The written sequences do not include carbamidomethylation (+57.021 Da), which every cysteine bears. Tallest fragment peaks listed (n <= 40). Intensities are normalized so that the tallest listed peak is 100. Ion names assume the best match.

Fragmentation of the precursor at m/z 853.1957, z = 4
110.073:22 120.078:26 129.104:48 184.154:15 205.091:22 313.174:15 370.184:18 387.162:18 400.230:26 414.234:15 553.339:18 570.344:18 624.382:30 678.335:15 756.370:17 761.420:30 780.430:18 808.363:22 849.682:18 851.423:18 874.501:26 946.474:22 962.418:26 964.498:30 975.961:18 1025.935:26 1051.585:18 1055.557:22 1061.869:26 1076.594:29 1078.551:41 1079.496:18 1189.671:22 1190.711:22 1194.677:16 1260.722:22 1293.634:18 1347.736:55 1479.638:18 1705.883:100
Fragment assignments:
mz,ion
624.38,y5
1076.59,y9
1189.67,y10
1260.72,y11
1347.74,y12
414.23,b4
110.07,imm. H
Putative peptide: KVADALTNAVAHVDDM(ox)PNALSALSDLHAHKLR [60%]
Observed mass: 3408.754 Da

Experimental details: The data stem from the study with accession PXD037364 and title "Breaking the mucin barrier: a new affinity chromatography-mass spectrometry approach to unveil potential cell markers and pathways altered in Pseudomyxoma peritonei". Organisms in this study: Homo sapiens and Trypanosoma cruzi cruzi. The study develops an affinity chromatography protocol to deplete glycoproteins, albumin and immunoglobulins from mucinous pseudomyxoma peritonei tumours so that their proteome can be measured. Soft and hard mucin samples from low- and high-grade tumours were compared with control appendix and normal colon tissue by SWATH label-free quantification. enzyme=trypsin. Spectrometer: TripleTOF 6600.